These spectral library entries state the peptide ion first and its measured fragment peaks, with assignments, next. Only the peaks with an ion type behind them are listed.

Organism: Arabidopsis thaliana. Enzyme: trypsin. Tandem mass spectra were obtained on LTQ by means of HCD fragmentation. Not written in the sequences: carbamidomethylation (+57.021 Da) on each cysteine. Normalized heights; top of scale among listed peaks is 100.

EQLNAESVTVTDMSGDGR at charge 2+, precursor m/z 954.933
101.071 [5] "immonium Q";
102.055 [12] "a1";
158.092 [5] "y1-NH3";
175.119 [10] "y1";
186.087 [11] "internal NA";
200.138 [4] "internal LN-CO";
201.086 [5] "internal AE";
201.122 [4] "internal VT";
228.133 [23] "internal LN";
232.140 [66] "y2";
240.097 [54] "b2-H2O";
241.078 [10] "b2-NH3";
242.149 [6] "internal QL";
258.108 [80] "b2";
288.118 [3] "internal AES";
299.171 [10] "internal LNA";
315.129 [13] "internal NAE";
347.166 [4] "y3";
353.181 [30] "b3-H2O";
356.191 [5] "internal QLN";
371.191 [14] "b3";
404.188 [12] "y4";
428.211 [9] "internal LNAE";
467.221 [19] "b4-H2O";
485.232 [6] "b4";
491.222 [19] "y5";
538.260 [55] "b5-H2O";
556.275 [13] "b5";
622.260 [39] "y6";
667.305 [7] "b6-H2O";
685.312 [8] "b6";
737.289 [27] "y7";
754.337 [6] "b7-H2O";
838.334 [75] "y8";
854.384 [4] "b8-NH3";
937.399 [38] "y9";
1020.439 [4] "y10-H2O";
1038.448 [100] "y10";
1137.518 [29] "y11";
1206.531 [3] "y12-H2O";
1224.548 [64] "y12";
1335.573 [7] "y13-H2O";
1353.593 [36] "y13";
1424.627 [21] "y14";
1538.668 [19] "y15";
1651.749 [10] "y16"
Confidence: 0.99